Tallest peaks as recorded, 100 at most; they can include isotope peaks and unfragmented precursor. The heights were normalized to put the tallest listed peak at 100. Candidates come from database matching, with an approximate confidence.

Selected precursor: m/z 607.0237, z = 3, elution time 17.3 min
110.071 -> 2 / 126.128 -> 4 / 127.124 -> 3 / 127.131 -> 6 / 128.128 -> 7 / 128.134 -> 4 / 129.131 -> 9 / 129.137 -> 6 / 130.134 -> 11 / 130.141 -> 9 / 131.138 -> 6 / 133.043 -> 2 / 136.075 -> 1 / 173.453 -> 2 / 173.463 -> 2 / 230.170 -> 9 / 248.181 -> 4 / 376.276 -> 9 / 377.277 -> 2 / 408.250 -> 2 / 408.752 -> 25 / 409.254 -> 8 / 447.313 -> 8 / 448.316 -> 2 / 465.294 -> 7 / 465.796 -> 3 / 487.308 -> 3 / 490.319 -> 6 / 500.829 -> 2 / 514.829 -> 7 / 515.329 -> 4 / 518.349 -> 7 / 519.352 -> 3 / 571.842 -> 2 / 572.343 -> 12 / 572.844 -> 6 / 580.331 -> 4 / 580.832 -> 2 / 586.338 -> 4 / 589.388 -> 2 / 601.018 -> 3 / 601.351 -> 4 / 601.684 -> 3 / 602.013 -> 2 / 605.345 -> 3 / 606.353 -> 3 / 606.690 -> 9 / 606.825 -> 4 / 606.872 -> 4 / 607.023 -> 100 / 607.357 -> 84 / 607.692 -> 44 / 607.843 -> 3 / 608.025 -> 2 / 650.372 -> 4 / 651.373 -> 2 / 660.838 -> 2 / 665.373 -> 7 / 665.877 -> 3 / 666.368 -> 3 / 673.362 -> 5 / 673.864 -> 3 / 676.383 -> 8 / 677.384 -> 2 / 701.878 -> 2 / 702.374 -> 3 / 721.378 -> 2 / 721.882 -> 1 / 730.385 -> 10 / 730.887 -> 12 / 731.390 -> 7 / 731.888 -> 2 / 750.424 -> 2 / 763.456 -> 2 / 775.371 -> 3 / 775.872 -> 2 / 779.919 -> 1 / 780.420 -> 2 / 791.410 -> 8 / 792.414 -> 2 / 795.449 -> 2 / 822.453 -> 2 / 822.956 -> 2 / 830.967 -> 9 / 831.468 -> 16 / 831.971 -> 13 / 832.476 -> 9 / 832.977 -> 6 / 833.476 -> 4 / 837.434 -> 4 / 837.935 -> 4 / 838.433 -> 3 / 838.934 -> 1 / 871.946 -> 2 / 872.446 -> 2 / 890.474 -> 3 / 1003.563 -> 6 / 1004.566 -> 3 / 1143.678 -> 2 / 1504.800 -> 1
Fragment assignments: y1 (376.276), y2 (490.319), y3 (605.345), y4 (676.383), y5 (791.410), y6 (890.474), y7 (1003.563), b3^2 (408.752), b4^2 (465.294), b5^2 (514.829), b6 (1143.678), b6^2 (572.343), b8^2 (665.373), prec-H2O^3 (601.018), prec-NH3^3 (601.351), prec^3 (607.023), cleaved tag (230.170), reporter ion (126.128), reporter ion (127.124), reporter ion (127.131), reporter ion (128.128), reporter ion (128.134), reporter ion (129.131), reporter ion (129.137), reporter ion (130.134), reporter ion (130.141), reporter ion (131.138), y1 iso1 (377.277), b3^2 iso1 (409.254), b4^2 iso1 (465.796), b5^2 iso1 (515.329), b6^2 iso1 (572.844), prec-NH3^3 iso1 (601.684), prec^3 iso1 (607.357), prec^3 iso2 (607.692), prec^3 iso3 (608.025), b8^2 iso1 (665.877), y4 iso1 (677.384), y5 iso1 (792.414), y7 iso1 (1004.566)
Top candidate: [TMT6plex]-K[TMT6plex]NDLVDADNK[TMT6plex] [very high]
Formula: C70[13C]12H138N17[15N]3O25
Calculated monoisotopic mass: 1818.0456 Da
Precursor error: +2.0 ppm
Share of listed intensity explained: 66%
Protein match: Eukaryotic translation initiation factor 2D (EIF2D, P41214)
Protein positions: 421-430
Species: Homo sapiens
Precursor neutral mass: 1818.049 Da

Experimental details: This sample is of Homo sapiens origin. Sample conditions: material: sperm from semen; clinical group: normal. Proteolysis was carried out with trypsin. Fragmentation: HCD; instrument: Orbitrap Fusion.